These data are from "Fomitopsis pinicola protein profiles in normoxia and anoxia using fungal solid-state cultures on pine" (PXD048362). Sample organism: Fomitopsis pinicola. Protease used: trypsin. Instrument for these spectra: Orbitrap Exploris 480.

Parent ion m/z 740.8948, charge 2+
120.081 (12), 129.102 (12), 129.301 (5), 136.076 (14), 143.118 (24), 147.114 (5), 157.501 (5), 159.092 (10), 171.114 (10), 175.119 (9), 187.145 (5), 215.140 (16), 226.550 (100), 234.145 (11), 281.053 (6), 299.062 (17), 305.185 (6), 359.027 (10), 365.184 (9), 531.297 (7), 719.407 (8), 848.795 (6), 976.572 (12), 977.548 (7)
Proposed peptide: GLGGGYGSIGAILMSK
Chance of being right: 90%
Runners-up: nothing close
Molecular formula: C65H109N17O20S
Theoretical neutral mass: 1479.7755 Da
Intensity explained: 29%
Bond coverage: 5 of 15
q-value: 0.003
Source protein: HECT-type E3 ubiquitin transferase (FOMPIDRAFT_1035633, S8FNX7)
Residues: 292-307
Precursor neutral mass: 1479.775 Da
Residues whose order the peaks leave open: G1-L2, G3-I9, G10-L13
Peaks accounted for: {"143.118": "a2", "136.076": "imm(Y)", "129.102": "y1-H2O", "234.145": "y2", "171.114": "b2", "365.184": "y3", "719.407": "y7", "147.114": "y1"}